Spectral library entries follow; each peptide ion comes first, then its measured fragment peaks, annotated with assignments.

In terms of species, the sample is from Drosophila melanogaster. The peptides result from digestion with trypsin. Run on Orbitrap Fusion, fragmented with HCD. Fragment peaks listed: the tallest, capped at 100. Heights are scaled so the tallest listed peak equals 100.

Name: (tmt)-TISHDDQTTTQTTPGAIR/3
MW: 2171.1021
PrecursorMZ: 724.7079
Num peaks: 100
110.0712 60 imm H
116.0705 3
119.0813 4
138.0548 6
155.0815 3 internal PG
157.0967 3
158.0921 3 y(1)-NH3
175.1078 3 internal TT-CO
175.1187 24 y(1)
184.1077 3
185.0919 9 internal TT-H2O
195.0762 4
203.1021 4 internal TT
212.1026 5 internal QT-H2O
225.0980 3 internal SH
226.1183 12 internal PGA
227.9587 12
230.1131 3 internal QT
230.1695 21 intact tag
253.0924 5 internal HD
257.1604 5 y(5)^2
271.1763 5 y(2)-NH3
288.2027 4 y(2)
303.2229 6 a(1)
311.2075 6
320.7020 20
325.6943 11 b(4)-H2O^2
331.2176 8 b(1)
334.6994 19 b(4)^2
339.2022 7 internal PGAI
340.1261 3 internal SHD
356.2207 8
368.1203 6 internal HDD
376.2755 5
392.2128 40 b(5)^2
416.2600 5 y(4)
416.3071 5 a(2)
440.7217 7 b(6)-H2O^2
444.3015 23 b(2)
449.2336 3
449.7264 100 b(6)^2
458.2397 39
491.2452 5
493.3015 4
496.2874 20 y(5)-NH3
499.7587 18
503.3387 5 a(3)
504.7496 5 b(7)-H2O^2
513.3145 41 y(5)
513.7555 33 b(7)^2
531.3336 56 b(3)
541.7657 3
546.2678 6
546.7606 4
555.2745 28 b(8)-H2O^2
564.2799 7 b(8)^2
570.3344 5
583.7848 5
588.2784 4
592.7888 5
596.7931 13
614.3611 15 y(6)
617.4189 5
634.3083 3
640.3976 11 a(4)
647.3173 13
650.3807 6 b(4)-H2O
656.3218 4 b(10)-H2O^2
660.8872 3
661.3909 6
668.3907 11 b(4)
671.3818 7
715.4081 37 y(7)
783.4175 18 b(5)
799.4429 3
825.4565 6 y(8)-H2O
826.4424 10 y(8)-NH3
829.4965 7
832.3084 7
843.4664 24 y(8)
898.4462 24 b(6)
900.4880 5
926.4976 3 y(9)-H2O
927.4881 3 y(9)-NH3
944.5144 33 y(9)
1001.5383 10
1026.5056 7 b(7)
1027.5579 3 y(10)-H2O
1028.5396 3 y(10)-NH3
1045.5604 28 y(10)
1102.5818 4
1146.6093 16 y(11)
1256.6576 3 y(12)-H2O
1257.6383 5 y(12)-NH3
1274.6639 6 y(12)
1276.5796 3
1290.5886 6
1293.6012 8
1504.7159 4 y(14)
1973.9456 3
Match confidence: 99%

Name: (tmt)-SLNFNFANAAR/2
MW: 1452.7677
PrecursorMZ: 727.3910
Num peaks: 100
110.0712 100
110.0744 6
112.0869 13 imm R-NH3
114.0659 5
115.0866 7
116.0708 5
118.8326 5
120.0807 66 imm F
136.0756 19
143.0815 5
143.8911 4
158.0923 23 y(1)-NH3
159.7418 5
166.2361 5
173.1496 6
175.1189 49 y(1)
175.1559 5
176.1595 9
178.1339 10
186.0871 12
186.1527 8
188.1595 9
207.1126 6
223.1550 31
227.9632 22
229.1294 6 y(2)-NH3
230.1696 83 intact tag
230.1779 7
247.1444 5
251.1498 8
255.1446 9
262.1190 8
262.7536 5
286.1387 5
289.2066 12 a(1)
293.4503 5
301.2438 13
316.1499 6
317.2035 33 b(1)
329.2383 15
336.2979 4
376.2754 13
393.2337 11
402.2906 8 a(2)
414.2096 7 y(4)-NH3
430.2850 12 b(2)
432.2556 6
442.3235 9
445.2604 6
476.7581 9
481.2988 9
495.2953 23
502.2729 6 y(5)
530.2578 5
544.3297 32 b(3)
546.7860 5
562.8289 16
576.8260 9
605.3147 12
622.4349 4
626.3593 5
643.3978 11
657.4190 9
663.4022 14 a(4)
691.3959 24 b(4)
714.4419 6
718.8741 6 parent-NH3^2
747.3975 7
760.4142 5
796.4673 11
797.4721 27
804.8378 5
805.4388 40 b(5)
805.4961 6
815.4495 16
846.4802 12
857.1465 5
884.4599 12
910.4520 7 y(8)
913.4997 6
924.5126 6 a(6)
929.5375 9
952.5073 13 b(6)
1023.5473 11 b(7)
1024.4904 10 y(9)
1061.4886 5
1125.6565 7
1137.5825 24 b(8)
1169.5619 5
1224.6062 17
1224.7175 8
1277.6323 7
1278.6226 7
1281.6204 6
1295.6470 39
1295.7582 10
1298.6562 32
1299.7723 6
1336.2413 5
1485.1882 6
Match confidence: 99%

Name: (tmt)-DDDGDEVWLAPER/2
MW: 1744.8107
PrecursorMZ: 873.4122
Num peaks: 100
112.0869 13 imm R-NH3
115.0864 4
116.0705 10
133.0426 3
136.0756 9
157.1080 3 y(1)-H2O
158.0922 11 y(1)-NH3
159.0914 81 imm W
169.0968 4 internal AP
173.1490 6
175.1187 90 y(1)
176.1595 8
186.1522 5
188.1593 10
199.1076 12 internal PE-CO
226.1184 13
227.1024 19 internal PE
227.9621 6
230.1605 4
230.1697 64 intact tag
244.1286 9
247.1956 4
252.0968 3
269.1235 6
272.1746 3 internal WL-CO
273.2113 9
286.1530 5 y(2)-H2O
287.1346 11 y(2)-NH3
298.1385 4 internal APE
300.1695 5 internal WL
304.1601 7 y(2)
325.1859 5
330.2335 16
341.1821 9
345.1970 22 b(1)
358.2282 50
362.2232 4
363.2062 4
366.1762 4
376.2736 3
384.1872 56 y(3)-NH3
388.2379 4
401.1653 4 internal GDEV
401.2137 43 y(3)
417.2448 18
443.3175 8
455.2246 16 y(4)-NH3
460.2237 31 b(2)
471.3125 21
472.2508 26 y(4)
477.2489 4
503.2649 6
575.2507 57 b(3)
581.2459 7
585.3338 14 y(5)
632.2706 6 b(4)
649.2971 4
675.3139 5
729.2892 4 b(5)-H2O
747.2986 62 b(5)
754.3842 4 y(6)-NH3
771.4129 22 y(6)
785.3206 5
800.3235 6
829.4435 4
830.4442 6
848.3472 12 a(6)
864.4012 14 parent-H2O^2
870.4821 27 y(7)
876.3413 94 b(6)
916.4678 5
917.4720 7
935.3926 5
947.4138 19 a(7)
955.4265 3
957.3946 4 b(7)-H2O
963.3852 8
975.4093 100 b(7)
981.5110 5 y(8)-H2O
999.5244 59 y(8)
1032.4277 5
1077.5029 3
1114.5548 9 y(9)
1133.4950 15 a(8)
1145.5100 3
1161.4886 51 b(8)
1171.5710 74 y(10)
1251.5551 3
1269.5669 3 y(11)-NH3
1274.5822 26 b(9)
1275.6031 28
1286.5992 34 y(11)
1345.6078 12 b(10)
1388.6948 9
1401.6267 27 y(12)
1516.6509 10
1570.6521 8
1573.6683 8
1587.6725 44
1590.6810 21
Match confidence: 99%

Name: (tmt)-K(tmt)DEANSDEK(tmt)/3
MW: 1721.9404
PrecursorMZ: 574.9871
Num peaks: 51
139.2628 9
176.1594 12
186.1527 14
194.6202 11
221.8238 11
227.9640 29
230.1696 69 intact tag
234.1999 9
275.7793 10
315.7383 20
334.5849 10
341.1977 11
351.7305 100 b(2)^2
376.2756 28 y(1)
402.2541 54
416.2521 27 b(3)^2
425.8101 10
437.7740 19
451.7711 14 b(4)^2
486.2818 15
494.7935 16
505.3181 56 y(2)
508.7922 23 b(5)^2
544.3261 13
563.3077 11
569.3109 32 parent-NH3^3
569.8906 10
609.8209 48 b(7)^2
620.3456 15 y(3)
683.3478 18
702.4523 23 b(2)
707.3757 31 y(4)
747.3947 19
767.3962 11
768.8638 11
774.4030 11
774.9036 23
782.9137 62
821.4178 21 y(5)
892.4550 15 y(6)
902.5269 10 b(4)
994.9379 11
1021.4981 17 y(7)
1069.4775 10
1189.5392 11
1389.6671 14
1406.6936 35
1412.7166 22
1414.7086 15
1662.6578 11
1733.7668 10
Match confidence: 99%

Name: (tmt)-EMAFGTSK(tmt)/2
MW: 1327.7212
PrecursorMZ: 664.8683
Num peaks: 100
120.0806 5 imm F
155.1257 1
156.1226 1
158.1283 1
158.1355 1
159.1331 2
173.1493 8
175.0896 2 internal MA-CO
175.1185 3
175.1559 3
176.1594 7
176.1649 1
178.0607 2
186.1527 6
188.1593 10
188.1658 2
202.0833 1
203.0847 1 internal MA
219.1465 1
227.9626 2
228.0975 1
229.1664 2
230.1696 100 intact tag
248.1801 2
261.0899 1
305.1816 2
306.1440 1 internal FGT
308.1910 1
313.2429 3
330.2694 1
331.2173 32 a(1)
332.1261 1
343.2541 1
358.2092 1
359.2122 58 b(1)
375.1682 2
376.2754 23 y(1)
417.2441 1
445.2966 2 y(2)-H2O
452.2759 1
462.2578 15 a(2)
463.2502 1
463.3073 22 y(2)
464.2519 1
466.2604 1
467.2568 1
489.2706 1
490.2528 49 b(2)
533.2957 15 a(3)
542.3147 1
546.3423 1 y(3)-H2O
561.2903 50 b(3)
564.3554 13 y(3)
577.3502 1
594.2940 1
603.3664 2 y(4)-H2O
610.3174 1
611.3180 3
621.3765 42 y(4)
633.8502 1
642.8543 4
655.8617 7 parent-H2O^2
680.3634 13 a(4)
681.3568 1
685.3616 1
708.3580 24 b(4)
750.4324 2 y(5)-H2O
765.3795 20 b(5)
768.4442 36 y(5)
778.4281 1
795.4513 1
812.3961 3
815.4069 1
822.4022 3
838.4334 7 a(6)
839.4821 23 y(6)
848.4160 2 b(6)-H2O
866.4272 14 b(6)
925.4590 3 a(7)
935.4484 3 b(7)-H2O
941.4319 1
952.5081 1 y(7)-H2O
953.4576 7 b(7)
970.5237 26 y(7)
971.4651 10
1012.4746 2
1081.5592 4
1099.5637 15
1126.5730 2
1130.5859 2
1134.5835 2
1138.5857 1
1141.5713 2
1152.5897 5
1153.5883 7
1156.5912 4
1170.6027 50
1171.6008 55
1173.6111 25
1174.6079 35
Match confidence: 99%